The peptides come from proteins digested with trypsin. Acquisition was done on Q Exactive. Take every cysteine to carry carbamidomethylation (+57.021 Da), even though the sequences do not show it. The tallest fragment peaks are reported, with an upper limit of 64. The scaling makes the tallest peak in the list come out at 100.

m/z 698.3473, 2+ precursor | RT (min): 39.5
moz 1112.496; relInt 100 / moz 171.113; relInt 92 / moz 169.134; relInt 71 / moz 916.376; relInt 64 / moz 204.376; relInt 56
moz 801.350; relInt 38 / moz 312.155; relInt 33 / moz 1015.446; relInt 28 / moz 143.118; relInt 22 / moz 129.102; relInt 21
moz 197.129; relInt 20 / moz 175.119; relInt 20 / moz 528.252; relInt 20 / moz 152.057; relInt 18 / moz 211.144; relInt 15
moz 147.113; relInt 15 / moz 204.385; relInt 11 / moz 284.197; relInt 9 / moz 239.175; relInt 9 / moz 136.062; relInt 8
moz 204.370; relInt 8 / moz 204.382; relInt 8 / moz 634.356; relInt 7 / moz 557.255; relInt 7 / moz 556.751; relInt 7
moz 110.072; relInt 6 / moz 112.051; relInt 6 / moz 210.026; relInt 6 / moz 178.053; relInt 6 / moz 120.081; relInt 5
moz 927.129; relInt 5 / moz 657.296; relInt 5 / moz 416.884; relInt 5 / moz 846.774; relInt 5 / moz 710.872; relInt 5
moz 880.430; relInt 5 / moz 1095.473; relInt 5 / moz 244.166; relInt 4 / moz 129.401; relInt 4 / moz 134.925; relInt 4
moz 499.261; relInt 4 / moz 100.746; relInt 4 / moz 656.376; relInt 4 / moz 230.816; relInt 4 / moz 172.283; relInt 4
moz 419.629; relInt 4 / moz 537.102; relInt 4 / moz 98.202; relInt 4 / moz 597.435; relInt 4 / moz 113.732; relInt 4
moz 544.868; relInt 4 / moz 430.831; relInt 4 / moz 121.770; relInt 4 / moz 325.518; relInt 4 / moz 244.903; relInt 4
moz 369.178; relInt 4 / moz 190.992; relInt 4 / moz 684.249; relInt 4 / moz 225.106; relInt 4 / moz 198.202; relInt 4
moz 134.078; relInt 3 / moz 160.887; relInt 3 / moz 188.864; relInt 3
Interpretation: VALPVDGSEHSER
Match confidence: 99%
Calculated mass: 1394.6790 Da | Matched intensity: 66% | Cleavages seen: 8 of 12 | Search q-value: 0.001
Peak assignments: 175.119 y1, 528.252 y4, 657.296 y5, 801.350 y7, 916.376 y8, 1015.446 y9, 1112.496 y10, 556.751 y10(2+), 171.113 b2, 284.197 b3, 1095.473 y10-NH3, 634.356 b7-H2O, 143.118 a2, 169.134 internal PV-CO, 197.129 internal PV, 211.144 internal LP, 312.155 internal PVD, 369.178 internal PVDG, 110.072 immonium H, 557.255 y10(2+) 13C